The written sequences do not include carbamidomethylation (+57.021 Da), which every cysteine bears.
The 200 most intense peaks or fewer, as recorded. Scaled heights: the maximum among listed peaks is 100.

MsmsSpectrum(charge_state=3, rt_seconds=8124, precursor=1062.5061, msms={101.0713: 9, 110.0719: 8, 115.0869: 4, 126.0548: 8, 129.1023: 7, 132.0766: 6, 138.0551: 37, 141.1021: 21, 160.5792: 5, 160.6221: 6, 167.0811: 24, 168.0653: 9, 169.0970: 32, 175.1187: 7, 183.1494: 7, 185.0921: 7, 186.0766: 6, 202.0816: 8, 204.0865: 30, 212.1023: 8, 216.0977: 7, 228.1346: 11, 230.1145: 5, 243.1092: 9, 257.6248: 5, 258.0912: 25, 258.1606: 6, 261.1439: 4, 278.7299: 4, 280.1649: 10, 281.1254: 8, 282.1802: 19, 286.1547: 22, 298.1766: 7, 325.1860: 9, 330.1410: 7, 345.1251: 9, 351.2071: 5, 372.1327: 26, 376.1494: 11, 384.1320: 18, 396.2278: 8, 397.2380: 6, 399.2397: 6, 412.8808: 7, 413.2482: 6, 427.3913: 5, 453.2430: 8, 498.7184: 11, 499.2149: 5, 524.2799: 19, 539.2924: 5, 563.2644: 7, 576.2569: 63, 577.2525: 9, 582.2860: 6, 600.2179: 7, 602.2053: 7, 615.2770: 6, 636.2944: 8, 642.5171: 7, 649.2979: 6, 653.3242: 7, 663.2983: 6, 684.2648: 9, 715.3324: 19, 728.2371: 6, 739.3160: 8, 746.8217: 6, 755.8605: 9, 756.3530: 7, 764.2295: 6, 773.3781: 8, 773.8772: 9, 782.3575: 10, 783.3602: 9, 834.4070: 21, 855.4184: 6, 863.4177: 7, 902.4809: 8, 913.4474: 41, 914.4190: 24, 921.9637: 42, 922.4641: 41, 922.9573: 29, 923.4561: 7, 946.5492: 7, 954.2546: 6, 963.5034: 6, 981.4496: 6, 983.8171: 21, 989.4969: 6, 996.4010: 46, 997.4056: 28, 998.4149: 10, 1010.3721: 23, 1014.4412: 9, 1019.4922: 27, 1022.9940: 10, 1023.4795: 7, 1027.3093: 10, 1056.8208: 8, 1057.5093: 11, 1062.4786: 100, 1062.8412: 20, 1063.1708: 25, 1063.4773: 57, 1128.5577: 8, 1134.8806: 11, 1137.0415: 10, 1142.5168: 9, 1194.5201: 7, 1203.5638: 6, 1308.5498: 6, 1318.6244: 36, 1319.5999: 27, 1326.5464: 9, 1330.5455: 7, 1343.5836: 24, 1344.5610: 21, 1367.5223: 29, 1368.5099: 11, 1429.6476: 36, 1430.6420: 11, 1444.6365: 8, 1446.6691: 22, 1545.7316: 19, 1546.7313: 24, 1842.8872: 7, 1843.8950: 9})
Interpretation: APLNQEEMTQSNPSLVQGNQGQHHLNSQV
Match confidence: very high, 99%
Modified residues: none
Molecular formula: C131H209N43O48S
Mass error: +0.3 ppm
Cleavages seen: 15 of 28
Source protein: Protein SPATA31F1 (SPATA31F1, Q6ZU69)
Order taken from the database: A1-P2, S11-N12, P13-L15, G18-Q20, G21-Q22, H23-V29
Peak annotations: 101.0713 [Imm-Q] | 110.0719 [Imm-H] | 141.1021 [a2+] | 169.0970 [b2+] | 228.1346 [y2-H2O+] | 280.1649 [internal PSL-H2O] | 282.1802 [b3+] | 298.1766 [internal PSL] | 325.1860 [internal PLN] | 330.1410 [internal QSN] | 396.2278 [b4+] | 453.2430 [internal PLNQ] | 524.2799 [b5+] | 582.2860 [internal PLNQE] | 636.2944 [b6-NH3+] | 653.3242 [b6+] | 715.3324 [y13-NH3++] | 773.3781 [y14++] | 773.8772 [y14++ isotope] | 782.3575 [b7+] | 783.3602 [b7+ isotope] | 834.4070 [y7+] | 913.4474 [y17-NH3++] | 921.9637 [y17++] | 922.4641 [y17++ isotope] | 1014.4412 [b9+] | 1019.4922 [y9+] | 1056.8208 [prec-NH3+++] | 1128.5577 [y21-NH3++] | 1137.0415 [y21++] | 1142.5168 [b10+] | 1318.6244 [y12+] | 1326.5464 [b12-NH3+] | 1343.5836 [b12+] | 1429.6476 [y13-NH3+] | 1430.6420 [y13-NH3+ isotope] | 1446.6691 [y13+] | 1545.7316 [y14+] | 1546.7313 [y14+ isotope] | 1842.8872 [y17+] | 1843.8950 [y17+ isotope]

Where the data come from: Taxon: Homo sapiens. Recorded for this sample: material: ejaculated spermatozoa. Fragmentation = HCD.